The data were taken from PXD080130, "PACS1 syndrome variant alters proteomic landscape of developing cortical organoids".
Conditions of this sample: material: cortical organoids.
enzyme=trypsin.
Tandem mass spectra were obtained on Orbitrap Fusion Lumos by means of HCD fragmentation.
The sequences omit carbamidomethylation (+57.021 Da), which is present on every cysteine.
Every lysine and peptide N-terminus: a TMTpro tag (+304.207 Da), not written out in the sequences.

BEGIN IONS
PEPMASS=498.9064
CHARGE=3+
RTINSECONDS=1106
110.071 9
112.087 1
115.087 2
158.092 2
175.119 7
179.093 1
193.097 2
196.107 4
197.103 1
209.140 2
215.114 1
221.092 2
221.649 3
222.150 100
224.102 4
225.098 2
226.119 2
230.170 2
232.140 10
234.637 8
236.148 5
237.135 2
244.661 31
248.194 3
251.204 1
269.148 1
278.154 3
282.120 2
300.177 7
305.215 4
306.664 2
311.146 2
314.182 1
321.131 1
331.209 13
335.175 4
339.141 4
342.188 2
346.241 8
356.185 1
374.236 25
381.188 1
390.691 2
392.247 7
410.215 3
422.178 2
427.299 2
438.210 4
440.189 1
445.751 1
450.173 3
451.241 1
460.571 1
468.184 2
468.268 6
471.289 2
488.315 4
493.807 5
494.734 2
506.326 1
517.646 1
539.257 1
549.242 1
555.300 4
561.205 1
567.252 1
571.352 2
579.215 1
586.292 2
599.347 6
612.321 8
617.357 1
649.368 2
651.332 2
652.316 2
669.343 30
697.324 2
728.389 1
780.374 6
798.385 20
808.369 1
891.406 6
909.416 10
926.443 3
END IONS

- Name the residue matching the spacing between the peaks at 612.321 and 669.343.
  That is a gap of 57.022, so it matches glycine (G) (residue mass 57.021).

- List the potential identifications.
  S[Phospho]PQEGGSHVGR (0.99)

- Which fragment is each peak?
  175.119 y1, 232.140 y2, 331.209 y3, 468.268 y4, 234.637 y4^2, 555.300 y5, 278.154 y5^2, 612.321 y6, 306.664 y6^2, 669.343 y7, 335.175 y7^2, 798.385 y8, 926.443 y9, 697.324 b3, 158.092 y1-17, 215.114 y2-17, 314.182 y3-17, 451.241 y4-17, 269.148 y5-18^2, 651.332 y7-18, 652.316 y7-17, 780.374 y8-18, 390.691 y8-18^2, 909.416 y9-17, 471.289 b2-98, 599.347 b3-98, 728.389 b4-98, 282.120 int. GSH, 339.141 int. GGSH, 381.188 int. GSHV, 110.071 imm H, 112.087 imm R-17, 305.215 tag ion